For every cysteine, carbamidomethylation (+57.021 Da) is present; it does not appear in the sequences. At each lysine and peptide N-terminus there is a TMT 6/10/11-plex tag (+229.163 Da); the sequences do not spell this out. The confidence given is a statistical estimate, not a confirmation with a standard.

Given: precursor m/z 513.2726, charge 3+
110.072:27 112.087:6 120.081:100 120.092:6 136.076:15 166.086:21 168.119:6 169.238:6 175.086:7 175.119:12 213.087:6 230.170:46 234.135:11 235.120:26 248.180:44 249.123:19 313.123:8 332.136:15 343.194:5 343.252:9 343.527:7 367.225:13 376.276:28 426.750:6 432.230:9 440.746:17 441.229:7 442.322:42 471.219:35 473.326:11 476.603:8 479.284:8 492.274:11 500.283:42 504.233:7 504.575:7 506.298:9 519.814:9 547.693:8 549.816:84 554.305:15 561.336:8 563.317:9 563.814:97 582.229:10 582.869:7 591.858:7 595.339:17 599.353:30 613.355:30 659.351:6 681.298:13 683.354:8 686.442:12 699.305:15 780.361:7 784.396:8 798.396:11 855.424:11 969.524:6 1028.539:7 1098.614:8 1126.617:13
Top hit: HIDREFVVM(+15.99)F, 99%
PTMs: oxidation on M9 | Chemical formula: C68[13C]4H109N16[15N]O18S | Calculated monoisotopic mass: 1536.7962 Da | Mass error: -0.1 ppm | Share of listed intensity explained: 38% | Bond coverage: 6 of 9 | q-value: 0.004 | Protein: Ceruloplasmin (CP, P00450) | Location: 212-221 | Precursor neutral mass: 1536.796 Da
Fragment annotation:
110.072 27 H immonium
112.087 6 R-NH3 immonium
120.081 100 F immonium
120.092 6 ?
136.076 15 ?
166.086 21 y1
168.119 6 ?
169.238 6 ?
175.086 7 ?
175.119 12 ?
213.087 6 ?
230.170 46 tag ion
234.135 11 ?
235.120 26 ?
248.180 44 ?
249.123 19 y2-CH4SO
313.123 8 y2
332.136 15 ?
343.194 5 ?
343.252 9 ?
343.527 7 ?
367.225 13 b1
376.276 28 ?
426.750 6 ?
432.230 9 b5-NH3²⁺
440.746 17 b5²⁺
441.229 7 ?
442.322 42 ?
471.219 35 ?
473.326 11 ?
476.603 8 ?
479.284 8 ?
492.274 11 ?
500.283 42 ?
504.233 7 ?
504.575 7 ?
506.298 9 ?
519.814 9 ?
547.693 8 ?
549.816 84 ?
554.305 15 ?
561.336 8 ?
563.317 9 ?
563.814 97 b7²⁺
582.229 10 ?
582.869 7 ?
591.858 7 ?
595.339 17 b3
599.353 30 ?
613.355 30 b8²⁺
659.351 6 ?
681.298 13 ?
683.354 8 ?
686.442 12 ?
699.305 15 ?
780.361 7 ?
784.396 8 ?
798.396 11 ?
855.424 11 ?
969.524 6 ?
1028.539 7 ?
1098.614 8 ?
1126.617 13 b7

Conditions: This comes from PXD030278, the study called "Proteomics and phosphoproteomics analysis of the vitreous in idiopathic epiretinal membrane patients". The analysed material came from Homo sapiens. The study characterizes the vitreous proteome and phosphoproteome of patients with idiopathic epiretinal membrane, compared with patients with idiopathic macular hole as controls, to find fibrosis-related biomarkers and therapeutic targets. Samples were TMT-labelled and pooled, with parallel reaction monitoring used for verification. Conditions of this sample: material: vitreous humor. The digesting enzyme was trypsin. Instrument: Orbitrap Exploris 480, HCD.